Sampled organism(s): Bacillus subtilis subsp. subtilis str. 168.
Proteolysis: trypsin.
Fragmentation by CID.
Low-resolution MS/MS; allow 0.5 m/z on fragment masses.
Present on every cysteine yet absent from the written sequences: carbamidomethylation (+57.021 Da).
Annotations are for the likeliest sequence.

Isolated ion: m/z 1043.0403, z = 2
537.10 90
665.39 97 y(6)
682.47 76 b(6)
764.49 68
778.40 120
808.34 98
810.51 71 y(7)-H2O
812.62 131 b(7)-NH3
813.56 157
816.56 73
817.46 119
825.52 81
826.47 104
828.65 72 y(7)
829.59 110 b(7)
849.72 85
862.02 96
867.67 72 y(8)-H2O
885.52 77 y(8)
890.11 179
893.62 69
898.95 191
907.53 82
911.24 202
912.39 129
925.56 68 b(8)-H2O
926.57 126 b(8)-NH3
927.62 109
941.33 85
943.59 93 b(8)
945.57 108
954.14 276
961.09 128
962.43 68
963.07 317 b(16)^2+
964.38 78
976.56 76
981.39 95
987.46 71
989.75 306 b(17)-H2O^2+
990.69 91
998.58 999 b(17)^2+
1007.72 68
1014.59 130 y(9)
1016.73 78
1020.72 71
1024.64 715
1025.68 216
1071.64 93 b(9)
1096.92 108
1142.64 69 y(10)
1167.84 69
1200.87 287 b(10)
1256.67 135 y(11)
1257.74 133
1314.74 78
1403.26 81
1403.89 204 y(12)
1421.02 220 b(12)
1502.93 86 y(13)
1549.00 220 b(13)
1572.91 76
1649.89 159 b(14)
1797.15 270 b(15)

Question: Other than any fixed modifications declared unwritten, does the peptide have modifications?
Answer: Modifications to report: none.

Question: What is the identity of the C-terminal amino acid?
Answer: A (alanine).

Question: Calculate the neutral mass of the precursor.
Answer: The expression (m/z − 1.00728) × 2 evaluates to 2084.066 Da.

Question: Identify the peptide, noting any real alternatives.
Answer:
* ILLNEVFNKEGYQTFQAA - almost certain

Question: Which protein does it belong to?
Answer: Sporulation initiation phosphotransferase F (spo0F, P06628), residues 17 to 34.

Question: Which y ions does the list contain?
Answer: y6, y7, y8, y9, y10, y11, y12 and y13.